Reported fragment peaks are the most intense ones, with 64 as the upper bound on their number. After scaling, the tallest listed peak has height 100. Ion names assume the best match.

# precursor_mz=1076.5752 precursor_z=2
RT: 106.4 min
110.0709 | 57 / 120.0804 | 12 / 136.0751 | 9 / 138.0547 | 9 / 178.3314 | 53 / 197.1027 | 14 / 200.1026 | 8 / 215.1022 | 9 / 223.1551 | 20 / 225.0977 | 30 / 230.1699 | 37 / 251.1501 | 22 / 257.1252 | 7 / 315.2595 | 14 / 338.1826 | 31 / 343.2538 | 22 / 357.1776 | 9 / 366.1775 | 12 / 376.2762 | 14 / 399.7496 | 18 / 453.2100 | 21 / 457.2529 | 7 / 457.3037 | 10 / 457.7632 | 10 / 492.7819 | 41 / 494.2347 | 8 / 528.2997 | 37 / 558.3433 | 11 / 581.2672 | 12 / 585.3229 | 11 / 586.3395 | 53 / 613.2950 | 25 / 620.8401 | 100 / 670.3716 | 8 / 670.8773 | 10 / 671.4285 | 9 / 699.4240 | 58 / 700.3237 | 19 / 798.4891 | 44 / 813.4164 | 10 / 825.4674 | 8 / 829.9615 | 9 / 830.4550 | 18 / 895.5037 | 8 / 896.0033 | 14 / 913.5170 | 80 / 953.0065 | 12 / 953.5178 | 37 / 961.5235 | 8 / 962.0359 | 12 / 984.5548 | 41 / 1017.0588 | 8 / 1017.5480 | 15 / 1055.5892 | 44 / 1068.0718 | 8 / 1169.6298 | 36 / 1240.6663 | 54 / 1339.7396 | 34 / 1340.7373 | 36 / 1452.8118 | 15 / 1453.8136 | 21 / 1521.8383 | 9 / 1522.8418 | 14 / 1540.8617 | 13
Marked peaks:
110.0709  H immonium
197.1027  internal-SH-CO
215.1022  internal-VD
223.1551  internal-HI-CO
225.0977  internal-SH
230.1699  intact tag
251.1501  internal-HI
257.1252  internal-AAN
315.2595  a1
338.1826  internal-ISH
343.2538  b1
357.1776  internal-NEI
366.1775  internal-HID
453.2100  internal-SHID
457.3037  b2
494.2347  internal-HIDQ
558.3433  a3
586.3395  b3
613.2950  y5
671.4285  a4
699.4240  b4
700.3237  y6
798.4891  b5
813.4164  y7
829.9615  b14-H2O^2
830.4550  b14-NH3^2
895.5037  b15^2
896.0033  b15^2 M+1
913.5170  b6
953.0065  b16^2
984.5548  b7
1017.0588  b17^2
1055.5892  b8
1068.0718  prec-NH3^2
1169.6298  b9
1240.6663  b10
1339.7396  b11
1340.7373  b11 M+1
1452.8118  b12
1453.8136  b12 M+1
1521.8383  b13-H2O
1522.8418  b13-NH3
Peptide: [TMT6plex]-LNEIVDAANAVISHIDQT [firm, 99%]
Mass error: -0.7 ppm
Share of listed intensity explained: 69%
Backbone bonds with an ion: 16 of 17
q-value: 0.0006
Protein match: Tripeptidyl-peptidase 2 (TPP2, P29144)
Species: Homo sapiens
Observed mass: 2151.136 Da
Stretches of unproven order: H14-I15

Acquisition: Taxonomy: Homo sapiens. Sample details: material: cultured cells. The digestion used trypsin. Instrument and fragmentation method: Orbitrap Fusion Lumos, HCD.